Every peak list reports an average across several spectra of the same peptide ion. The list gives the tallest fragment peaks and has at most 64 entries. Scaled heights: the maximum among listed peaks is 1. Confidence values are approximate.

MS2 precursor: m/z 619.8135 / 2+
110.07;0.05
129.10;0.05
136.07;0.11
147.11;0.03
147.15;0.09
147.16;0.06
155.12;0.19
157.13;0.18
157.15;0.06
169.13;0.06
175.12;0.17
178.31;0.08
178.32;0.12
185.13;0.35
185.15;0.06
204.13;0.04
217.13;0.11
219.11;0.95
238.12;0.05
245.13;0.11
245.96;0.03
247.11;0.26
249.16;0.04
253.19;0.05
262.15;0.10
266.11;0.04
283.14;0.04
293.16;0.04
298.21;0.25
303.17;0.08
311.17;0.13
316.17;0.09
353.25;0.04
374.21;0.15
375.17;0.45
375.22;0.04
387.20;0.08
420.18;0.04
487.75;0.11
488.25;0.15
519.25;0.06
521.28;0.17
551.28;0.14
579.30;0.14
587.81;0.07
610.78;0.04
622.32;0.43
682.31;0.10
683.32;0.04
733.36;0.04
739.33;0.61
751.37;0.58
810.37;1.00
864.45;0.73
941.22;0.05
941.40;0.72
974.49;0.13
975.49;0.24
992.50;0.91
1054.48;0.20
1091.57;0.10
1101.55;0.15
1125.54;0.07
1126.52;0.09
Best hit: M(ox)VQLETFAQR
Reliability: 99%
Modified residues: oxidation on M1; Chemical formula: C53H87N15O17S; Monoisotopic mass: 1237.6125 Da; Share of listed intensity explained: 49%; Species: Escherichia coli; Order taken from the database: none
Interpreted peaks:
110.07;0.05 ?
129.10;0.05 ?
136.07;0.11 ?
147.11;0.03 ?
147.15;0.09 ?
147.16;0.06 ?
155.12;0.19 ?
157.13;0.18 ?
157.15;0.06 ?
169.13;0.06 ?
175.12;0.17 y1
178.31;0.08 ?
178.32;0.12 ?
185.13;0.35 ?
185.15;0.06 ?
204.13;0.04 ?
217.13;0.11 ?
219.11;0.95 a2
238.12;0.05 ?
245.13;0.11 ?
245.96;0.03 ?
247.11;0.26 b2
249.16;0.04 ?
253.19;0.05 ?
262.15;0.10 ?
266.11;0.04 ?
283.14;0.04 ?
293.16;0.04 ?
298.21;0.25 ?
303.17;0.08 y2
311.17;0.13 b3-64
316.17;0.09 ?
353.25;0.04 ?
374.21;0.15 y3
375.17;0.45 b3
375.22;0.04 ?
387.20;0.08 ?
420.18;0.04 ?
487.75;0.11 y8-18^2
488.25;0.15 b4
519.25;0.06 ?
521.28;0.17 y4
551.28;0.14 ?
579.30;0.14 ?
587.81;0.07 precursor-64^2
610.78;0.04 ?
622.32;0.43 y5
682.31;0.10 ?
683.32;0.04 ?
733.36;0.04 y6-18
739.33;0.61 ?
751.37;0.58 y6
810.37;1.00 ?
864.45;0.73 y7
941.22;0.05 ?
941.40;0.72 ?
974.49;0.13 y8-18
975.49;0.24 y8-17
992.50;0.91 y8
1054.48;0.20 ?
1091.57;0.10 y9
1101.55;0.15 ?
1125.54;0.07 ?
1126.52;0.09 ?

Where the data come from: The specimen is from Escherichia coli. Peptides were fragmented with HCD.